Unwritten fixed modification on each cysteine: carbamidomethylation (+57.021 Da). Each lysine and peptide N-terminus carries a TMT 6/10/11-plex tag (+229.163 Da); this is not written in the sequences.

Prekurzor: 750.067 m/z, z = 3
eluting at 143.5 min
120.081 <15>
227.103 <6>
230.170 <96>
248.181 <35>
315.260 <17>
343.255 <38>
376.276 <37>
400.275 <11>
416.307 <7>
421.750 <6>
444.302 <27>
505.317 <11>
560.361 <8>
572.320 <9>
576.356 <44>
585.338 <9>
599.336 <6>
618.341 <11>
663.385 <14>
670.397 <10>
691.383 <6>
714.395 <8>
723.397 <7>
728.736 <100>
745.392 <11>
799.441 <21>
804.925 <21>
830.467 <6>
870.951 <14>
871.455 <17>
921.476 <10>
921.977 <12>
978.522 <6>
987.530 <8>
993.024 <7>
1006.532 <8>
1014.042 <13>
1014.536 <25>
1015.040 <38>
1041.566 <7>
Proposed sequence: LTPEEIERM[+15.9949]VNDAEK
Confidence: almost certain
Chemical formula: C90[13C]8H164N22[15N]2O33S
Monoisotopic mass: 2247.1822 Da
Protein: Endoplasmic reticulum chaperone BiP (HSPA5, P11021)
Organism: Homo sapiens
Marked peaks:
120.081 <15> (n/a)
227.103 <6> (n/a)
230.170 <96> (intact tag)
248.181 <35> (n/a)
315.260 <17> (a1)
343.255 <38> (b1)
376.276 <37> (y1)
400.275 <11> (n/a)
416.307 <7> (a2)
421.750 <6> (n/a)
444.302 <27> (b2)
505.317 <11> (y2)
560.361 <8> (n/a)
572.320 <9> (n/a)
576.356 <44> (y3)
585.338 <9> (n/a)
599.336 <6> (b8^2+)
618.341 <11> (n/a)
663.385 <14> (n/a)
670.397 <10> (b4)
691.383 <6> (y4)
714.395 <8> (n/a)
723.397 <7> (n/a)
728.736 <100> (precursor-CH4SO^3+)
745.392 <11> (n/a)
799.441 <21> (b5)
804.925 <21> (n/a)
830.467 <6> (n/a)
870.951 <14> (n/a)
871.455 <17> (n/a)
921.476 <10> (n/a)
921.977 <12> (n/a)
978.522 <6> (n/a)
987.530 <8> (y7-CH4SO)
993.024 <7> (n/a)
1006.532 <8> (n/a)
1014.042 <13> (n/a)
1014.536 <25> (n/a)
1015.040 <38> (n/a)
1041.566 <7> (b7)

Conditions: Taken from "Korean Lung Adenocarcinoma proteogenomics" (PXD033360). Sample origin: Homo sapiens. Conditions of this sample: material: lung tissue; clinical group: never-smoker lung adenocarcinoma without EGFR or ALK alteration; extract: tryptic peptides, high-pH reversed-phase fraction, global proteome; fraction: 3. Protein cleavage by trypsin. Acquired on Q Exactive with HCD.